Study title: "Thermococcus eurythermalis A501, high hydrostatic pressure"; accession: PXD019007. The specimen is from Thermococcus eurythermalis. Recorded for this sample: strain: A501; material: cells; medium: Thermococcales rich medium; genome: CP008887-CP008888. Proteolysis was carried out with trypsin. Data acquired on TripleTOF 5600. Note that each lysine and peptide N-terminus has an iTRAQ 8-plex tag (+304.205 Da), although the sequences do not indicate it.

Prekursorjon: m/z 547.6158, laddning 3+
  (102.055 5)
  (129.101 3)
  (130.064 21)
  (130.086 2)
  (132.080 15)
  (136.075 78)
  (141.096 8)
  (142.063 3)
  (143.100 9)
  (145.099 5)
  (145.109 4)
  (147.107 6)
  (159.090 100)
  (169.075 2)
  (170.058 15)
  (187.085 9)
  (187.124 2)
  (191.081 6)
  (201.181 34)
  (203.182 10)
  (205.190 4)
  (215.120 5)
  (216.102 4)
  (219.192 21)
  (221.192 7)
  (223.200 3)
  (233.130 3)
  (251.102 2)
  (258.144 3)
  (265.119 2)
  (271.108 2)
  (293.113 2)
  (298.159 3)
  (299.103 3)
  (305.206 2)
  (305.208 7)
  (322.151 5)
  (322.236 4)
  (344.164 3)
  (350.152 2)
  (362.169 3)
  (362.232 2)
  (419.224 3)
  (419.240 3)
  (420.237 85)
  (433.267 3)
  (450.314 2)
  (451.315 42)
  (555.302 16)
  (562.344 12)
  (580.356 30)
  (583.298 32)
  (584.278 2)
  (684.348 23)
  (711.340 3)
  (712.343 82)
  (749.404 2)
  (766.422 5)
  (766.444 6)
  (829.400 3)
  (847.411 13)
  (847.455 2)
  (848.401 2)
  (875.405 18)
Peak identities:
* 451.32 = y1
* 580.36 = y2
* 420.24 = b1
* 583.30 = b2
* 712.34 = b3
* 875.41 = b4
* 562.34 = y2-H2O
* 749.40 = y3-NH3
* 555.30 = a2
* 684.35 = a3
* 847.41 = a4
* 265.12 = int. YE-CO
* 293.11 = int. YE
* 102.06 = immonium E
* 136.08 = immonium Y
* 159.09 = immonium W
* 305.21 = tag ion
Suggested sequence: DYEYWEK, probability 0.99
Molecular formula: C63[13C]14H109N15[15N]2O22
Monoisotopic mass: 1639.8343 Da
Intensity explained: 67%
Bond coverage: 6 of 6
Source protein: Small ribosomal subunit protein uS8 (rps8, A0A097QTG1)
Residues: 85-91
Protein's organism: Thermococcus eurythermalis
Neutral mass: 1639.826 Da